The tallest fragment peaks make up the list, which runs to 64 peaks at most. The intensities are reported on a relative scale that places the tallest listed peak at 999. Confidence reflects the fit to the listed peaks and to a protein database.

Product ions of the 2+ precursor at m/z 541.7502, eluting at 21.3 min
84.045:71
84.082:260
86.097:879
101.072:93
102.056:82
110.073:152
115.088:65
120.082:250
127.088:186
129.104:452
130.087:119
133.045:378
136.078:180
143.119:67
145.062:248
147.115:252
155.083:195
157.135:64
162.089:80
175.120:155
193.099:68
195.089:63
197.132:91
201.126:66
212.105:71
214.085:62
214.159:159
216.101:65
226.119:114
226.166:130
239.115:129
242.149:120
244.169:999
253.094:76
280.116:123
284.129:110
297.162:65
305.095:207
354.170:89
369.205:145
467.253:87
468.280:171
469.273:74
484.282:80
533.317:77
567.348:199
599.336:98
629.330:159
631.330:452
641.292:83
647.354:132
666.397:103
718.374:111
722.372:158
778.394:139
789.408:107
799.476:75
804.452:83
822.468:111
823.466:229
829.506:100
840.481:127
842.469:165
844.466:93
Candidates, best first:
1. SGC(+57.02)FPNMAAK 0.75
2. other 0.25
Precursor neutral mass: 1081.486 Da
Ions assigned:
631.330 y6
129.104 y1-H2O
133.045 imm. C(cam)
84.082 imm. K-NH3
147.115 y1
120.082 imm. F
145.062 b2
305.095 b3
778.394 y7
130.087 y1-NH3
201.126 y2-NH3

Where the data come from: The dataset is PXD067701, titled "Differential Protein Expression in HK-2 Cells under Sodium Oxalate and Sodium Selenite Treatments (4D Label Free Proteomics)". Taxon: Homo sapiens. Enzyme used for proteolysis: trypsin. Setup: Q Exactive, HCD.